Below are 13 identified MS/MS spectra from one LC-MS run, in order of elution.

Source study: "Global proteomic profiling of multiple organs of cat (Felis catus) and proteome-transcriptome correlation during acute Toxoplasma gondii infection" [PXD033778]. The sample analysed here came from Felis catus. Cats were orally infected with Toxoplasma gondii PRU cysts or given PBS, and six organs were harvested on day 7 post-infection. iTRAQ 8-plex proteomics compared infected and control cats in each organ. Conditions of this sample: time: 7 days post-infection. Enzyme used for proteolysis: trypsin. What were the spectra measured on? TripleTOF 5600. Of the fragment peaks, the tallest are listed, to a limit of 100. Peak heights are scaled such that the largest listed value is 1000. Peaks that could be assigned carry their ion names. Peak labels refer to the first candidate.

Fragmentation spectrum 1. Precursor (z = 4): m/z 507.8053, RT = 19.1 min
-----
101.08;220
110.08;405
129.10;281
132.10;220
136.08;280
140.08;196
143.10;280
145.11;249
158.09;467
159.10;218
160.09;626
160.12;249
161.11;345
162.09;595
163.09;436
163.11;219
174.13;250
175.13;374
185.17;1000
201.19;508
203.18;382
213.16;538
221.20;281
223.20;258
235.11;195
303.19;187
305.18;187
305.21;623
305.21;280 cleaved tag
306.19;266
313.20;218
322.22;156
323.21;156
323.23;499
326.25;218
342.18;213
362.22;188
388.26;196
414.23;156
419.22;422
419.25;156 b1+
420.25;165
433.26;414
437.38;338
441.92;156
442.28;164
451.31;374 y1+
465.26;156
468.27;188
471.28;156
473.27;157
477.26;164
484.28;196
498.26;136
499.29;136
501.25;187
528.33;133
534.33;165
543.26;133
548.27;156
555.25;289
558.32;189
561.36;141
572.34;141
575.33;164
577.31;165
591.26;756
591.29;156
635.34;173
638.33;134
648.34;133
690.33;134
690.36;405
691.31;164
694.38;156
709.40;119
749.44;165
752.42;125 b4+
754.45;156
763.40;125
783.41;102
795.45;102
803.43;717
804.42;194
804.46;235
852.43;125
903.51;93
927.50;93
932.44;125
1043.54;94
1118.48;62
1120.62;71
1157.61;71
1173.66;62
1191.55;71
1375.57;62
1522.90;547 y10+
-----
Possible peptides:
- [iTRAQ8plex]-NSVFLIEM[Oxidation]LLPK[iTRAQ8plex], 90%
Error: -1.5 ppm
Share of listed intensity explained: 6%
From protein: Amine oxidase (AOC1, A0ABI7XRB1)
Precursor neutral mass: 2027.192 Da
Order taken from the database: V3-F4, L5-P11

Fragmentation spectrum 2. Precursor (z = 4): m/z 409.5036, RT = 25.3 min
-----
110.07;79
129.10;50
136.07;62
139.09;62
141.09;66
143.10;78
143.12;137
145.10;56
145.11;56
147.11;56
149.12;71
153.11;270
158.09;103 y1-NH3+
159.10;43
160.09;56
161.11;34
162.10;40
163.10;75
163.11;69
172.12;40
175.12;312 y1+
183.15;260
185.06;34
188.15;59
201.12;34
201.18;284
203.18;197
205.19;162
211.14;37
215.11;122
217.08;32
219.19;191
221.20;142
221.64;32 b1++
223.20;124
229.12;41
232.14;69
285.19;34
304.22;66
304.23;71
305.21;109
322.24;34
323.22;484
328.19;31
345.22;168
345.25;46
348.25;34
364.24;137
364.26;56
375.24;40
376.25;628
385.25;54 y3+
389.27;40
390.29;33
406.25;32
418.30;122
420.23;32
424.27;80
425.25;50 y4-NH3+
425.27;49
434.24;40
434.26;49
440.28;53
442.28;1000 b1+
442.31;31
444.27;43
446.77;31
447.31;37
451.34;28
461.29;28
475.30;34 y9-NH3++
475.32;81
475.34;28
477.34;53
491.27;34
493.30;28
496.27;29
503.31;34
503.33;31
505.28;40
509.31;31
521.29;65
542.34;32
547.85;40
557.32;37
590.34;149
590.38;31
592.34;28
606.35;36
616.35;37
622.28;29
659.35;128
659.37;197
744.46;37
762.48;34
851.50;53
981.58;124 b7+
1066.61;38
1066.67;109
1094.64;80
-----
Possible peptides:
- [iTRAQ8plex]-HVGALAQLVGPLR, 90%
Error: -5.0 ppm
Share of listed intensity explained: 19%
From protein: Coiled-coil domain containing 157 (CCDC157, A0ABI7YK62)
Precursor neutral mass: 1633.985 Da
Order taken from the database: V2-Q7, L8-G10, P11-L12

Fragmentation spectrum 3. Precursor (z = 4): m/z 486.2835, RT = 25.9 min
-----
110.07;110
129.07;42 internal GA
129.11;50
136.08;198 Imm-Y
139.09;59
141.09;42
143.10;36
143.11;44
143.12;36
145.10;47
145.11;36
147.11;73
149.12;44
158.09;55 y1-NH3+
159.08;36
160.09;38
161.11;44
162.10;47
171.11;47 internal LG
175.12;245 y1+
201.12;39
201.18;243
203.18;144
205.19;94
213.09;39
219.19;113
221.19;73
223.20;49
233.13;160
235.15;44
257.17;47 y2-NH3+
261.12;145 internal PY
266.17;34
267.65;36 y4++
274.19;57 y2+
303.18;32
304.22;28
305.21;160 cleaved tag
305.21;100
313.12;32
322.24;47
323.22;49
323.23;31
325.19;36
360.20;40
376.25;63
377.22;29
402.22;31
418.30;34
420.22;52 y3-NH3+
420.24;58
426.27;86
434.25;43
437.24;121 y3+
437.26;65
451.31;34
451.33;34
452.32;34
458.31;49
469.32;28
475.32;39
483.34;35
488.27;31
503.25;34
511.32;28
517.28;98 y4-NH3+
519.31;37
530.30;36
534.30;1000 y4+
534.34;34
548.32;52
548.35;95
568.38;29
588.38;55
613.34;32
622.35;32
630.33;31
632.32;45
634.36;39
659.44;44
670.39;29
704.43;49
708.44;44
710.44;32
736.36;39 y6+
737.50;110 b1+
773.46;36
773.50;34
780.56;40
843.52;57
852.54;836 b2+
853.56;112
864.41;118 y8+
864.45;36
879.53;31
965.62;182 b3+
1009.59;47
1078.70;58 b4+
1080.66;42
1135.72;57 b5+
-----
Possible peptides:
- [iTRAQ8plex]-K[iTRAQ8plex]DILGASDPYVR, 99%
Error: -4.9 ppm
Share of listed intensity explained: 48%
From protein: E3 ubiquitin-protein ligase (NEDD4, A0ABI7Z4H0)
Precursor neutral mass: 1941.105 Da
Order taken from the database: S7-D8

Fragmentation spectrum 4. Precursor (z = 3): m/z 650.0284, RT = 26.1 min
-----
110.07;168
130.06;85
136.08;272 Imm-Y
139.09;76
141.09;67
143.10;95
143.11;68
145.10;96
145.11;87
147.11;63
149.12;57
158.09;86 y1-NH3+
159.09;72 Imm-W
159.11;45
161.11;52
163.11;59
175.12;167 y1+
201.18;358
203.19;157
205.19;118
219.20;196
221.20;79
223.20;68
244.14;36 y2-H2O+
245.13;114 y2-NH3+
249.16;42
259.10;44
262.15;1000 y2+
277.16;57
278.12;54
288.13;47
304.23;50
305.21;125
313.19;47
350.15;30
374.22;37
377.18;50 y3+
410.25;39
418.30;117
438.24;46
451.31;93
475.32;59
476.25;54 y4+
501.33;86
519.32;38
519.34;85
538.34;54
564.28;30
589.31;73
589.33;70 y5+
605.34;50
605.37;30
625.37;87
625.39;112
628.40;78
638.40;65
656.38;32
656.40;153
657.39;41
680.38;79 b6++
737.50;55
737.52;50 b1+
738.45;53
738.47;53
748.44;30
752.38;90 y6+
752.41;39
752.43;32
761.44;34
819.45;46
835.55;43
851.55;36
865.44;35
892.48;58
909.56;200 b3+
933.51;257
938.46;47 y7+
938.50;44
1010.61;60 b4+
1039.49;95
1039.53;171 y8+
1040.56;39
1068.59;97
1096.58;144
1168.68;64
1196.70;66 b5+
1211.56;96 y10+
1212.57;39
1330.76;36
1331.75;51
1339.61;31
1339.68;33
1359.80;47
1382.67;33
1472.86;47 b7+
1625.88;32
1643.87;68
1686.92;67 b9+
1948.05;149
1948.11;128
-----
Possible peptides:
- [iTRAQ8plex]-K[iTRAQ8plex]GDTWYLVDSR, 99%
Error: -2.1 ppm
Share of listed intensity explained: 33%
From protein: Ubiquitin carboxyl-terminal hydrolase (USP15, A0ABI7XJW5)
Precursor neutral mass: 1947.063 Da
Order taken from the database: G2-D3

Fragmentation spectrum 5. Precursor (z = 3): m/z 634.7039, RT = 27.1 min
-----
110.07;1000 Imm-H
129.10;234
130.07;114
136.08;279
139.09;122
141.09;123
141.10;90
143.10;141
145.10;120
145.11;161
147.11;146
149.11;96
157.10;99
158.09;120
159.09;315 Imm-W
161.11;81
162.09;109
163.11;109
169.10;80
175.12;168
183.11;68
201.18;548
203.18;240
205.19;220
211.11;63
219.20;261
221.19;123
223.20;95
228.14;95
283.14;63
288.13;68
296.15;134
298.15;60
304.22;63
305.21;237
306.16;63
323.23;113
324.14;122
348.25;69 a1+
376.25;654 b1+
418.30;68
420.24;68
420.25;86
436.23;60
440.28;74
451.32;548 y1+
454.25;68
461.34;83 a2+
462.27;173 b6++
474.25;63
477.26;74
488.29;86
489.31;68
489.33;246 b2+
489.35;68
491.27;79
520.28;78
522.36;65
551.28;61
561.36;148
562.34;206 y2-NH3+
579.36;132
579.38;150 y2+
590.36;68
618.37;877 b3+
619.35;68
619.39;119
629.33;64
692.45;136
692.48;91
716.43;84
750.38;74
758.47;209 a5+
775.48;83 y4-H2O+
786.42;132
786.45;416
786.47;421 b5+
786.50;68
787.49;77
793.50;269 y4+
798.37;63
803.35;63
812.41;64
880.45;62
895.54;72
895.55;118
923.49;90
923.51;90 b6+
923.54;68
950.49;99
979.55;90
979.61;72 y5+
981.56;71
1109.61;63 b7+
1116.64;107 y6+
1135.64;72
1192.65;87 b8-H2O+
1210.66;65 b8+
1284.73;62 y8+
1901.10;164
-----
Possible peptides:
- [iTRAQ8plex]-ALEPAHWTIQK[iTRAQ8plex], 99%
Error: -4.5 ppm
Share of listed intensity explained: 40%
From protein: Amine oxidase (AOC3, A0ABI7X855)
Precursor neutral mass: 1901.090 Da
Order taken from the database: P4-A5

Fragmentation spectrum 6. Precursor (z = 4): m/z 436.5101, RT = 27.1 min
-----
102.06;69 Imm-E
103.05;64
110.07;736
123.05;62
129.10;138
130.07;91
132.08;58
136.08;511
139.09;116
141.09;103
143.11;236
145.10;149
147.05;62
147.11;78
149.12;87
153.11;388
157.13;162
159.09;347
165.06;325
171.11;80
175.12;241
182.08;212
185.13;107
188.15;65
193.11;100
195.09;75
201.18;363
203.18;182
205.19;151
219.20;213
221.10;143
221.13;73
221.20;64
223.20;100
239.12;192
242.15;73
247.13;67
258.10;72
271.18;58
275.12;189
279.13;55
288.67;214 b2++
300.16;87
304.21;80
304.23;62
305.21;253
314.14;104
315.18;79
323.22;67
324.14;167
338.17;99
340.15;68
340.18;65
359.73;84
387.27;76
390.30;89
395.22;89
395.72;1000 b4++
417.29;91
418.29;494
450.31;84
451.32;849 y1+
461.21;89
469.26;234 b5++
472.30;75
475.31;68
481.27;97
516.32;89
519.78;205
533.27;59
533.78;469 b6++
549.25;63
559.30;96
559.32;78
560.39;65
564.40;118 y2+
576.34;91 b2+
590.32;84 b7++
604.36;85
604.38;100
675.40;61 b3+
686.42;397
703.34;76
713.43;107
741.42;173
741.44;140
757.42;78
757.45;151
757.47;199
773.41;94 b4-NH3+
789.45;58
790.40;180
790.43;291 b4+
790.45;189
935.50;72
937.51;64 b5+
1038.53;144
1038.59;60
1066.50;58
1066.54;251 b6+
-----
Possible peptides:
- [iTRAQ8plex]-RDVDFELIK[iTRAQ8plex], 99%
Error: -4.3 ppm
Share of listed intensity explained: 25%
Precursor neutral mass: 1742.011 Da
Order taken from the database: R1-D2

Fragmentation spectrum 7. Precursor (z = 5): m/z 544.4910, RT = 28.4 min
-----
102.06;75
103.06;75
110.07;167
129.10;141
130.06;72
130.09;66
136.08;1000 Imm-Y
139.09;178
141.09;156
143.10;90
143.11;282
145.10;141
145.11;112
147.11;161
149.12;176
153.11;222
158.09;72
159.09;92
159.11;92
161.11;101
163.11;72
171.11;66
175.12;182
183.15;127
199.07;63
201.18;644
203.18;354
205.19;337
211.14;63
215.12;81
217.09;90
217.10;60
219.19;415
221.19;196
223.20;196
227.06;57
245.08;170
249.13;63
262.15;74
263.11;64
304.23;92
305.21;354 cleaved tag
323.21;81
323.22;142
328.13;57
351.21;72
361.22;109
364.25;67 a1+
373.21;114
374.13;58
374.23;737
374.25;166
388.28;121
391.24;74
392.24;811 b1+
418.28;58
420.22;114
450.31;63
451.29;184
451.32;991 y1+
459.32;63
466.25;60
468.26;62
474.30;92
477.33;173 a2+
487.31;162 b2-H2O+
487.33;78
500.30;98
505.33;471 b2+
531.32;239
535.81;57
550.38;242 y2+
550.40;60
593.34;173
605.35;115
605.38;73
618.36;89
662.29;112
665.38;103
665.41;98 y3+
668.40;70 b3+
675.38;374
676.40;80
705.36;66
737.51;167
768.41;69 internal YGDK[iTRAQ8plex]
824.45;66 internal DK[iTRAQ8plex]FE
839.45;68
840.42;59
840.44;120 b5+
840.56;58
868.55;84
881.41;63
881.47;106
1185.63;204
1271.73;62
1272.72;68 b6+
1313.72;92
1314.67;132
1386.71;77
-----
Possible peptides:
- [iTRAQ8plex]-SIYGDK[iTRAQ8plex]FEDENFDVK[iTRAQ8plex], 99%
Error: -4.8 ppm
Share of listed intensity explained: 30%
From protein: RAN binding protein 2 (RANBP2, A0ABI7W1R7)
Precursor neutral mass: 2717.419 Da
Order taken from the database: G4-D5, F7-F12

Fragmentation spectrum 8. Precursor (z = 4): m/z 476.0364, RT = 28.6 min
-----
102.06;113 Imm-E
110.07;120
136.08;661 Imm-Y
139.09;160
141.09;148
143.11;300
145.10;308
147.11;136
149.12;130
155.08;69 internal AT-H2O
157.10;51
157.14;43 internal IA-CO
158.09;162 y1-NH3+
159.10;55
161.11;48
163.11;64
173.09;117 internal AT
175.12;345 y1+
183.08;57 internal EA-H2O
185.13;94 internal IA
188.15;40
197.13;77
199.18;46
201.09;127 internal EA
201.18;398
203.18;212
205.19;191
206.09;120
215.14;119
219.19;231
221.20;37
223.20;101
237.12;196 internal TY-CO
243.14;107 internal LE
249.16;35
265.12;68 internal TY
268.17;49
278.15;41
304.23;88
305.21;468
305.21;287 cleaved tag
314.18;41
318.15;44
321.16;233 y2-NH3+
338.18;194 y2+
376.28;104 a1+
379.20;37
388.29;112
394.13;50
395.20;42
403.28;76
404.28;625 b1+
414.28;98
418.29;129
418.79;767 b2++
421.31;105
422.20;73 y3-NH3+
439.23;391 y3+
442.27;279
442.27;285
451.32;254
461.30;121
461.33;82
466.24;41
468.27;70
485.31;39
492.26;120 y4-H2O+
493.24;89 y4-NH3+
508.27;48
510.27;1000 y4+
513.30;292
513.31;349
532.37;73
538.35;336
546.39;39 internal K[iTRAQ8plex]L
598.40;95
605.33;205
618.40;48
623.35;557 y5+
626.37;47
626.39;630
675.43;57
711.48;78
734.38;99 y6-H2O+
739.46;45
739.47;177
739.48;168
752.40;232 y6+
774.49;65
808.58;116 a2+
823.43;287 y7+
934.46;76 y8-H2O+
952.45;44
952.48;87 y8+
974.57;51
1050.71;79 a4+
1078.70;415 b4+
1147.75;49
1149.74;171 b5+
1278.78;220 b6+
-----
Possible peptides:
- [iTRAQ8plex]-VK[iTRAQ8plex]LEAEIATYR, 99%
Error: -4.1 ppm
Share of listed intensity explained: 50%
Precursor neutral mass: 1900.116 Da
Order taken from the database: none

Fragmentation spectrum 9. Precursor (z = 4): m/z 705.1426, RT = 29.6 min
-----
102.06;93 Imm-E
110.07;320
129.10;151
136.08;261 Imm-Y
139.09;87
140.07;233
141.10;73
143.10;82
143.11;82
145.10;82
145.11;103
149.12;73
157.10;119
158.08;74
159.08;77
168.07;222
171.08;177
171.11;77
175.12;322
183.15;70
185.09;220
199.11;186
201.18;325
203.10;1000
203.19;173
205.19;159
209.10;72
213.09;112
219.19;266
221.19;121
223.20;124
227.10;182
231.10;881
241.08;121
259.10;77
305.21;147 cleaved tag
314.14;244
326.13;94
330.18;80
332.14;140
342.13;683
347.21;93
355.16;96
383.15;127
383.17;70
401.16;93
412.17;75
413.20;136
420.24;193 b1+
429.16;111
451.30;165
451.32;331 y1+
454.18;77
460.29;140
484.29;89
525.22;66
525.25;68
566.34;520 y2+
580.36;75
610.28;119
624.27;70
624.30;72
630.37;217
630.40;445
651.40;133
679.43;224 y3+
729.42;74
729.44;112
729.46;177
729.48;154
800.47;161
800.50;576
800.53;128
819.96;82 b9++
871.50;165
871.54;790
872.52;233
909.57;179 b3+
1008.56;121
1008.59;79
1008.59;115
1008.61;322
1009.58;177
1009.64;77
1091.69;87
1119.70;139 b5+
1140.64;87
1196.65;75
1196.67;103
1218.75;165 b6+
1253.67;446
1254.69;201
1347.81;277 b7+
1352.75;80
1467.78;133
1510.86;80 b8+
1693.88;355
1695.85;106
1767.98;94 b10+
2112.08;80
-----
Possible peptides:
- [iTRAQ8plex]-DGK[iTRAQ8plex]PIVEYQEEELLDK[iTRAQ8plex], 90%
Error: -5.8 ppm
Share of listed intensity explained: 15%
From protein: Vacuolar fusion protein CCZ1 homolog (CCZ1, A0ABI7WMH6)
Precursor neutral mass: 2816.541 Da
Order taken from the database: G2-K3, P4-I5, E11-L13

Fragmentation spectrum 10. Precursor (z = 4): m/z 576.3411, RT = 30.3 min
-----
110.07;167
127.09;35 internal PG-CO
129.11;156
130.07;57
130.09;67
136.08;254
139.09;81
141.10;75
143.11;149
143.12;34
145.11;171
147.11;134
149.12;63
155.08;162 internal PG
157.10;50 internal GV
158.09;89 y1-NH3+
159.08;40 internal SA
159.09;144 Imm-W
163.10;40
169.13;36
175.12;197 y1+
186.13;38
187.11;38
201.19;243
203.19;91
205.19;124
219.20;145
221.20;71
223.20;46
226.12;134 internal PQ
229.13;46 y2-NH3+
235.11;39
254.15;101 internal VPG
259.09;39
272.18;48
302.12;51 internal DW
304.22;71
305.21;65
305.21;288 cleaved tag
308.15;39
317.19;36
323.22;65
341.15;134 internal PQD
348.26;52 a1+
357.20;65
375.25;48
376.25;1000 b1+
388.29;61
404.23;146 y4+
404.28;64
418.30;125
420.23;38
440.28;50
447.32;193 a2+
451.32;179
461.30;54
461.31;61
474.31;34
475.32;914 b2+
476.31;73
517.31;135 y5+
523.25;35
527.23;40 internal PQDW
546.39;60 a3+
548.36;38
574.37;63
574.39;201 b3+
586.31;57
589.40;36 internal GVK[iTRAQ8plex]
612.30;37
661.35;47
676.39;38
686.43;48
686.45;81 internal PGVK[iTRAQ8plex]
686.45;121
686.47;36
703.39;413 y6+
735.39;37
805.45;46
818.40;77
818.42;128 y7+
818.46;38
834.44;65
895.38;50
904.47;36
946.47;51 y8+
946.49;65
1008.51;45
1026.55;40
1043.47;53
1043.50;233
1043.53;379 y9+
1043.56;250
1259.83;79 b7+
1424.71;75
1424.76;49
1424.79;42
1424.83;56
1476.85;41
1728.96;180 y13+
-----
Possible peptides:
- [iTRAQ8plex]-AVVPGVK[iTRAQ8plex]PQDWISAAR, 99%
Error: -2.8 ppm
Share of listed intensity explained: 51%
From protein: Endoplasmic reticulum membrane protein complex subunit 7 (EMC7, A0ABI7YUI8)
Precursor neutral mass: 2301.335 Da
Order taken from the database: P4-K7, S13-A15

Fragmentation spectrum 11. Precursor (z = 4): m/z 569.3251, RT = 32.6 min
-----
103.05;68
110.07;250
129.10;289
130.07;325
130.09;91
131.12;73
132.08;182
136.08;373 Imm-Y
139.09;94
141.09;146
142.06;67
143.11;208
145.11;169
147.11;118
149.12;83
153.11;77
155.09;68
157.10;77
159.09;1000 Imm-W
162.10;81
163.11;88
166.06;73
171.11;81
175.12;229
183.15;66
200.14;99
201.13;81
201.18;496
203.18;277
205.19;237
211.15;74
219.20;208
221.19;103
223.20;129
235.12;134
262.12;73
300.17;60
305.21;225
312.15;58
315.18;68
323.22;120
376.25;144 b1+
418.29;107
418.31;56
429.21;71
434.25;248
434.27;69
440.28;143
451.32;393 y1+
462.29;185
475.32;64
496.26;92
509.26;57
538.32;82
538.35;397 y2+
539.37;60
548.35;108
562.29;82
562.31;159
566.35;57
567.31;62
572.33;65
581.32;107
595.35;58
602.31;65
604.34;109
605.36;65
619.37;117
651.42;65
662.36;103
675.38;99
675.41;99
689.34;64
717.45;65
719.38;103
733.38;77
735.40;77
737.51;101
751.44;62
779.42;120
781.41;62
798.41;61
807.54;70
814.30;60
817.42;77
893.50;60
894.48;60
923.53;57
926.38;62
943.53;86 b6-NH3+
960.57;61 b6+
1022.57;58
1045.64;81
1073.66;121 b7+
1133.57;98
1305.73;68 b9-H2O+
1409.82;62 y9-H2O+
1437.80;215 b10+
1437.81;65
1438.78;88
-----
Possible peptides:
- [iTRAQ8plex]-AMSRPILYSNWLSK[iTRAQ8plex], 90%
Error: -4.5 ppm
Share of listed intensity explained: 23%
From protein: AAA+ ATPase domain-containing protein (DYNC1H1, A0ABI7XU61)
Precursor neutral mass: 2273.271 Da
Order taken from the database: M2-I6, Y8-N10, W11-L12

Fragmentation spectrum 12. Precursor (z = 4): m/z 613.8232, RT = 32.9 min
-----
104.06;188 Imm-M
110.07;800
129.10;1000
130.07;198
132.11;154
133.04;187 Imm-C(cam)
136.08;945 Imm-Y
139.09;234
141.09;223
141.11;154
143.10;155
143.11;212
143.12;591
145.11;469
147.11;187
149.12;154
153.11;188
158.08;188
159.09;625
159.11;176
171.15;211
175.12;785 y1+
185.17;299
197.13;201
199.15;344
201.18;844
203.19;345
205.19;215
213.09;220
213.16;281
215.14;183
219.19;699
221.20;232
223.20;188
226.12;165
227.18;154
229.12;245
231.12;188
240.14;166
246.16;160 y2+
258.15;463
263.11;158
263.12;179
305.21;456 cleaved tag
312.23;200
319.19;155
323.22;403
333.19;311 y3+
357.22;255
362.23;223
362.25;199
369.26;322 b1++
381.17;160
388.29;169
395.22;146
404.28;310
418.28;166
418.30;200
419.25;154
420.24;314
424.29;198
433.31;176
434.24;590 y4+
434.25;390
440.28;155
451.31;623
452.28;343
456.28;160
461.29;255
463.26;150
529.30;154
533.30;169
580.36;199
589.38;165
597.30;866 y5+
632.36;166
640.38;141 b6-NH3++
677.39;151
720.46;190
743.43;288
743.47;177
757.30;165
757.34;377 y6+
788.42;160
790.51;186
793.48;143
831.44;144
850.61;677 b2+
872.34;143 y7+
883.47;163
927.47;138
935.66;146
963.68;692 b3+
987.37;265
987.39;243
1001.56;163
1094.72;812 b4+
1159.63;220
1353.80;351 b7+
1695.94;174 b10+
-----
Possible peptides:
- [iTRAQ8plex]-K[iTRAQ8plex]LLMMAGINDC[Carbamidomethyl]YTSAR, 90%
Error: -10.6 ppm
Share of listed intensity explained: 28%
From protein: Small ribosomal subunit protein uS5 (RPS2, A0ABI8A8A7)
Precursor neutral mass: 2451.264 Da
Order taken from the database: M5-G7, I8-N9

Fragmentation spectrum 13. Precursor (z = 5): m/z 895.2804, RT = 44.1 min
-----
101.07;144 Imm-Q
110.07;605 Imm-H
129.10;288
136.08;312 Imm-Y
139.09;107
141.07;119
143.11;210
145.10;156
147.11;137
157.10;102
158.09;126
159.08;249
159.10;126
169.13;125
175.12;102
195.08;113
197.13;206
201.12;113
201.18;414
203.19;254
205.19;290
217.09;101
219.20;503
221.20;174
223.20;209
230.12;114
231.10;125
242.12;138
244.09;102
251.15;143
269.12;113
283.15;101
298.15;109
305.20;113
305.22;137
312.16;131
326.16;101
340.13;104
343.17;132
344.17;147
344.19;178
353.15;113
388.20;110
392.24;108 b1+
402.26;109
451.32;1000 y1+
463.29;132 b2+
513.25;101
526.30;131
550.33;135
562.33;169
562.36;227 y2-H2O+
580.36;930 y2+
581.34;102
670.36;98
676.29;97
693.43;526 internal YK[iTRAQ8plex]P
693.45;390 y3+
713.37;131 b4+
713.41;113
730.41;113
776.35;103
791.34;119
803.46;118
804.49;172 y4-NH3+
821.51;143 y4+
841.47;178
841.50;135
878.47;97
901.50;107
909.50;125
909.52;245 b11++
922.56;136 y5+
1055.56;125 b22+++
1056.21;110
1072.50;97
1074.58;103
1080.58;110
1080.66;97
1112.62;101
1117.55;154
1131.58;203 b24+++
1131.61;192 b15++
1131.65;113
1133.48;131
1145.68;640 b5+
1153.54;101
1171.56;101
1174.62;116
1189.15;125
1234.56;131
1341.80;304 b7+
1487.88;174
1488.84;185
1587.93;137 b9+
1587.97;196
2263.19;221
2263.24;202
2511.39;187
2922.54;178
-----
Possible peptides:
- [iTRAQ8plex]-SASYK[iTRAQ8plex]PVFVTEITDDLHFYVQDVETGTQLEK[iTRAQ8plex], 99%
Error: +2.0 ppm
Share of listed intensity explained: 37%
From protein: Staphylococcal nuclease domain-containing protein (SND1, A0ABI7WSD9)
Precursor neutral mass: 4471.366 Da
Order taken from the database: S3-Y4, P6-V7, F8-V9, T10-E11, I12-D15, L16-D22, V23-E24, T25-G26